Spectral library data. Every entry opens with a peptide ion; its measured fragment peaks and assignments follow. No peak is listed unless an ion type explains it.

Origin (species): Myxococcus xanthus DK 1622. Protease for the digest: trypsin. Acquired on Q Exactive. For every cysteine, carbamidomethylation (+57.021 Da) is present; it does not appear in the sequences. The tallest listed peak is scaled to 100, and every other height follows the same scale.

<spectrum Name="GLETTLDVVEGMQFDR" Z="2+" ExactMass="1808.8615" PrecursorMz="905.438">
<mzs>143.118 158.093 171.113 175.119 185.092 187.144 199.144 203.103 213.087 215.139 231.097 243.133 272.160 290.145 300.155 330.166 373.209 383.192 401.202 431.214 437.214 484.239 502.246 565.273 597.326 696.311 712.352 730.356 753.334 811.420 829.427 864.369 882.377 981.446 1080.513 1178.523 1195.542 1308.626 1409.674 1510.720 1639.760</mzs>
<intensities>45 3 46 43 15 4 4 8 14 4 8 5 6 8 17 8 3 11 10 9 12 21 5 16 7 9 5 4 68 6 5 6 65 86 48 4 100 52 32 20 3</intensities>
<assignment>"a2" "y1-NH3" "b2" "y1" "int(TT-H2O)" "int(TL-CO)" "int(VV)" "int(TT)" "int(ET-H2O)" "int(TL)" "int(ET)" "int(LE)" "a3" "y2" "b3" "int(TLD)" "a4" "b4-H2O" "b4" "int(TTLD)" "y3" "b5-H2O" "b5" "y4" "b6-H2O" "y5" "b7-H2O" "b7" "y6" "b8-H2O" "b8" "y7-H2O" "y7" "y8" "y9" "y10-NH3" "y10" "y11" "y12" "y13" "y14"</assignment>
</spectrum>
Confidence: 0.99

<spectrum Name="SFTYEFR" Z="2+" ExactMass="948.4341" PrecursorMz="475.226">
<mzs>74.061 84.045 102.055 112.088 120.081 136.076 158.092 175.119 207.113 235.107 305.159 322.187 422.701 451.231 614.294 715.341</mzs>
<intensities>12 14 18 4 63 13 7 27 100 16 4 23 4 11 16 38</intensities>
<assignment>"imm(T)" "imm(E-H2O)" "imm(E)" "imm(R-NH3)" "imm(F)" "imm(Y)" "y1-NH3" "y1" "a2" "b2" "y2-NH3" "y2" "y6-H2O++" "y3" "y4" "y5"</assignment>
</spectrum>
Confidence: 0.99

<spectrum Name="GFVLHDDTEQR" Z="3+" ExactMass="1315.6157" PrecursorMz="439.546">
<mzs>101.071 102.055 110.072 112.087 120.081 158.093 175.119 177.102 185.165 205.097 213.159 223.155 251.150 253.093 303.177 350.218 368.118 432.220 441.689 442.185 450.694 481.206 498.228 507.236 533.267 556.770 648.289 745.306 763.321 900.381</mzs>
<intensities>3 5 47 3 100 4 20 88 14 15 3 4 12 9 18 7 3 2 5 3 64 2 2 12 10 6 12 2 34 12</intensities>
<assignment>"imm(Q)" "imm(E)" "imm(H)" "imm(R-NH3)" "imm(F)" "y1-NH3" "y1" "a2" "int(VL-CO)" "b2" "int(VL)" "int(LH-CO)" "int(LH)" "int(HD)" "y2" "int(VLH)" "int(HDD)" "y3" "y7-H2O++" "y7-NH3++" "y7++" "int(LHDD)" "y8-H2O++" "y8++" "y4" "y9++" "y5" "y6-H2O" "y6" "y7"</assignment>
</spectrum>
Confidence: 0.99

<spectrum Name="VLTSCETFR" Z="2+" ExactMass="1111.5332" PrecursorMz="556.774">
<mzs>84.045 86.097 102.055 112.087 120.081 133.043 161.092 175.119 185.165 187.144 189.087 197.128 213.160 215.139 296.196 314.207 322.187 423.237 498.236 547.764 552.277 712.308 900.387 1013.463</mzs>
<intensities>11 100 7 4 11 4 6 23 69 10 4 10 30 11 4 3 4 6 4 4 6 11 67 6</intensities>
<assignment>"imm(E-H2O)" "imm(L/I)" "imm(E)" "imm(R-NH3)" "imm(F)" "imm(C(cam))" "int(TS-CO)" "y1" "a2" "int(LT-CO)" "int(TS)" "int(LT-H2O)" "b2" "int(LT)" "b3-H2O" "b3" "y2" "y3" "y8-H2O++" "p-H2O++" "y4" "y5" "y7" "y8"</assignment>
</spectrum>
Confidence: 0.99